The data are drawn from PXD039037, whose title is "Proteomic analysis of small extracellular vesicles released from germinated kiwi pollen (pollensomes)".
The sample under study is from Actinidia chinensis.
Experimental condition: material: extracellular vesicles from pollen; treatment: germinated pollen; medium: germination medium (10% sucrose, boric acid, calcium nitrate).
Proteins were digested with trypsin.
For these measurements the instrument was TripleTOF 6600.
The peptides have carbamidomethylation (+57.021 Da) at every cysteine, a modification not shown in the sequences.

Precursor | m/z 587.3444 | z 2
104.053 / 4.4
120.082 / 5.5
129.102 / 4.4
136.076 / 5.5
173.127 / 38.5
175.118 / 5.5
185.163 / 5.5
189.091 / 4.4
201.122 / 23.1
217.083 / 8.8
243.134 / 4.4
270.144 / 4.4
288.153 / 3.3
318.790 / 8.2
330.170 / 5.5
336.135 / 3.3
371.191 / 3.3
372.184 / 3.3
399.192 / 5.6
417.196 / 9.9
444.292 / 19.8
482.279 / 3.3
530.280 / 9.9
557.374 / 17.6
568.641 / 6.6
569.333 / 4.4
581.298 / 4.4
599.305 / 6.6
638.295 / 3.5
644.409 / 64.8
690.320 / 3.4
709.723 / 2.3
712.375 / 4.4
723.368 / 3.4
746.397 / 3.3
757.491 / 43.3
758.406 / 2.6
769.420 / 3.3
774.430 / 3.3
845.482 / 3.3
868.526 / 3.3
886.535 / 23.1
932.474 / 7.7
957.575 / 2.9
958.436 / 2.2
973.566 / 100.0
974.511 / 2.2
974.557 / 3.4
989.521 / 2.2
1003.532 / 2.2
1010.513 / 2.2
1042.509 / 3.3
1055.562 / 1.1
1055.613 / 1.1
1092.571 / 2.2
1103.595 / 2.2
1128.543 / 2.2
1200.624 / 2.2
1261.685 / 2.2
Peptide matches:
1. SLSELSIGLVR (confidence 99%)
Elemental formula: C51H92N14O17
Precursor mass error: -1.9 ppm
Bonds covered: 7 of 10
From protein: Alkaline/neutral invertase (CEY00_Acc11463, A0A2R6R2D4)
Position in protein: 43-53
Peak annotations: 973.566 (y9), 644.409 (y6), 757.491 (y7), 173.127 (a2), 201.122 (b2), 886.535 (y8), 444.292 (y4), 557.374 (y5), 417.196 (b4), 530.280 (b5), 217.083 (internal SE), 599.305 (b6-H2O), 175.118 (y1), 243.134 (internal EL), 270.144 (b3-H2O), 288.153 (b3), 868.526 (y8-H2O)